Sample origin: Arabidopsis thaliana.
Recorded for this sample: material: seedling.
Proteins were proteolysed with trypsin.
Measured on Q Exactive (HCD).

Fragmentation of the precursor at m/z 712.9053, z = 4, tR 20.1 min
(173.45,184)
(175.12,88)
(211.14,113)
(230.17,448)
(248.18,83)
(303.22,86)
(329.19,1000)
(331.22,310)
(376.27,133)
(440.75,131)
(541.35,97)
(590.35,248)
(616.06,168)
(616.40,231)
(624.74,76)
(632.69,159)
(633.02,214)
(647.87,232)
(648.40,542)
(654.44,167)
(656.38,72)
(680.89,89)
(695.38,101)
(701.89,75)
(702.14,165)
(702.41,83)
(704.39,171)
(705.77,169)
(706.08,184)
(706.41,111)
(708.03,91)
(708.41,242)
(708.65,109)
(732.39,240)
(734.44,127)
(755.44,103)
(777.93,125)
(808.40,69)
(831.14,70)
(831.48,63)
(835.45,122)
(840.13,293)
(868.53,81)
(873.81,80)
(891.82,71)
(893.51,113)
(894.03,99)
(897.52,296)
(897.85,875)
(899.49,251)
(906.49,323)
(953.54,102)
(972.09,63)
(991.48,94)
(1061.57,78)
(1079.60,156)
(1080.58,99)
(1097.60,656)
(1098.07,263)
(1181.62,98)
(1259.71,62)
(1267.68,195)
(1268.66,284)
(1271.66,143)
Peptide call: (tmt)-TPLIPSDEK(tmt)N(deam)DTK(tmt)EESK(tmt)
Estimated confidence: weak, 50%
Runners-up: something else - weak, 50%
Fragment annotation:
(173.45,184) ?
(175.12,88) ?
(211.14,113) ?
(230.17,448) cleaved tag
(248.18,83) ?
(303.22,86) a1
(329.19,1000) ?
(331.22,310) b1
(376.27,133) y1
(440.75,131) ?
(541.35,97) b3
(590.35,248) y6^2
(616.06,168) ?
(616.40,231) ?
(624.74,76) ?
(632.69,159) y10^3
(633.02,214) y10^3 M+1
(647.87,232) y7^2
(648.40,542) ?
(654.44,167) b4
(656.38,72) ?
(680.89,89) ?
(695.38,101) ?
(701.89,75) ?
(702.14,165) ?
(702.41,83) ?
(704.39,171) ?
(705.77,169) ?
(706.08,184) ?
(706.41,111) ?
(708.03,91) ?
(708.41,242) precursor-H2O^4
(708.65,109) precursor-NH3^4
(732.39,240) y13^3
(734.44,127) ?
(755.44,103) ?
(777.93,125) b10^2
(808.40,69) ?
(831.14,70) ?
(831.48,63) ?
(835.45,122) b11^2
(840.13,293) y16^3
(868.53,81) ?
(873.81,80) ?
(891.82,71) ?
(893.51,113) ?
(894.03,99) ?
(897.52,296) ?
(897.85,875) ?
(899.49,251) ?
(906.49,323) ?
(953.54,102) b7
(972.09,63) ?
(991.48,94) ?
(1061.57,78) ?
(1079.60,156) ?
(1080.58,99) ?
(1097.60,656) ?
(1098.07,263) y13^2
(1181.62,98) ?
(1259.71,62) y16^2
(1267.68,195) ?
(1268.66,284) ?
(1271.66,143) ?